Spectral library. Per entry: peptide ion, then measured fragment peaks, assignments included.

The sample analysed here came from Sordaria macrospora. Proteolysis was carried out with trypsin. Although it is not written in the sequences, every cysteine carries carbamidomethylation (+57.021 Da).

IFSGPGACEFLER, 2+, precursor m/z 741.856
	120.081 [356] imm F
	127.086 [33] int GP-CO
	155.081 [57] int GP
	175.119 [133] y1
	212.103 [35] int GPG
	224.102 [23]
	226.117 [34] int PGA
	233.164 [621] a2
	235.106 [46] int FS
	255.145 [19]
	261.159 [276] b2
	274.118 [32]
	281.124 [54]
	299.133 [21] int SGPG
	301.841 [22]
	304.160 [85] y2
	348.191 [54] b3
	350.102 [22]
	352.160 [39]
	370.172 [39]
	387.203 [24] b4-H2O
	417.245 [80] y3
	539.753 [421] y9^2
	564.316 [115] y4
	568.264 [130] y10^2
	602.771 [18] y11-H2O^2
	693.357 [132] y5
	732.857 [37] p-H2O^2
	845.481 [36]
	853.386 [459] y6
	924.422 [239] y7
	981.445 [340] y8
	1078.498 [599] y9
	1135.516 [384] y10
	1170.641 [22]
	1204.535 [27] y11-H2O
	1222.552 [999] y11
	1223.536 [21]
	1232.502 [18]
	1369.598 [74]
Estimated confidence: firm